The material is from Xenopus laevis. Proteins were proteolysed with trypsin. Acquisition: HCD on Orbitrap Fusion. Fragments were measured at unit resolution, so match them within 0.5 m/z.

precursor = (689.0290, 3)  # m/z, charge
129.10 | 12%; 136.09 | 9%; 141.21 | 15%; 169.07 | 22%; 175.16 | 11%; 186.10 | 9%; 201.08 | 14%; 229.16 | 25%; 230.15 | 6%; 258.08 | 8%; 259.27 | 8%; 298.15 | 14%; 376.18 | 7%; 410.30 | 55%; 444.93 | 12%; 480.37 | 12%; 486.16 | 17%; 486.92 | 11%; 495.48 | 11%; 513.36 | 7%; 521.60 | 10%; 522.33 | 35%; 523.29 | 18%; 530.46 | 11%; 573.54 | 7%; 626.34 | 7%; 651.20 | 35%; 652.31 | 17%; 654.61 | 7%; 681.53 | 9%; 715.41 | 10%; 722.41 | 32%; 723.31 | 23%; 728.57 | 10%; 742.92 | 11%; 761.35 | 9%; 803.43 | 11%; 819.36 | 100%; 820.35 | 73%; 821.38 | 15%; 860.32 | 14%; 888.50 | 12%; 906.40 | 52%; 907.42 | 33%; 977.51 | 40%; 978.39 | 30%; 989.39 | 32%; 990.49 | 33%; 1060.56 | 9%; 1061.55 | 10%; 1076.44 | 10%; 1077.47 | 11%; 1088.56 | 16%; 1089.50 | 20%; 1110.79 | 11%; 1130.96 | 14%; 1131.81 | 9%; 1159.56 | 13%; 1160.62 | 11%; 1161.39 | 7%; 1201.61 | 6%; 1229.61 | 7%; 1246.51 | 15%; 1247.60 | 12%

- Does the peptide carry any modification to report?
  No, there is none to report.

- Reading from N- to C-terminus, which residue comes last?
  R = arginine.

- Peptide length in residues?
  It contains 18 residues.

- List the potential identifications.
  IDLQRDFTVASPAEFVTR - 0.99

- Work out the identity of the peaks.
  y1 (175.16), a2 (201.08), b2 (229.16), y2-18 (258.08), y7^2+ (410.30), b7^2+ (444.93), y9-18^2+ (480.37), b8^2+ (495.48), y4 (522.33), b5 (626.34), y5 (651.20), y5 isotope (652.31), y6 (722.41), y7 (819.36), b7 (888.50), y8 (906.40), y8 isotope (907.42), y9 (977.51), y9 isotope (978.39), b8 (989.39), y10 (1076.44), b9 (1088.56), b10 (1159.56), b10 isotope (1160.62), b11-17 (1229.61), b11 (1246.51), b11 isotope (1247.60)